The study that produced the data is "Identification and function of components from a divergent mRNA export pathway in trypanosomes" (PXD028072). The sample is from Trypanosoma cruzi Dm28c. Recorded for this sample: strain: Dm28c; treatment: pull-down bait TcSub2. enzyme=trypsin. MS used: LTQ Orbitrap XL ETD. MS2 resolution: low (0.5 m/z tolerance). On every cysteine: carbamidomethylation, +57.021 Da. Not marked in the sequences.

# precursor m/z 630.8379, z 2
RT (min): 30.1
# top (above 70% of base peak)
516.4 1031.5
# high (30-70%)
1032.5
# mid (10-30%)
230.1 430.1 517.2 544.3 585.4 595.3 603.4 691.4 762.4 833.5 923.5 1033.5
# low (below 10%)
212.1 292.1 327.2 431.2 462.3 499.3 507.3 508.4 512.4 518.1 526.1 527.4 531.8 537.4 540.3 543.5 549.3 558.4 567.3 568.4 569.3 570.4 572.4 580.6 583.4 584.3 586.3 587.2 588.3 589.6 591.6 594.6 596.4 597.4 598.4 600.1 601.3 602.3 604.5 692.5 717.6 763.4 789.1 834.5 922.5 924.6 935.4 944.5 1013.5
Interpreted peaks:
212.1,b2-H2O
230.1,b2
327.2,b3
430.1,y4
431.2,y4+i
499.3,b5
516.4,y10(2+)
544.3,y5
570.4,b6
580.6,y11(2+)
691.4,y6
692.5,y6+i
762.4,y7
763.4,y7+i
833.5,y8
1013.5,y10-H2O
1031.5,y10
1032.5,y10+i
Rank 1: TKPTAAFNPTGR
Confidence: very strong, 99%
Mods: none | Precursor error: -0.8 ppm | Explained intensity: 58% | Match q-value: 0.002 | Protein match: RRM domain-containing protein (TCDM_04393, V5BL51) | Location: 371-382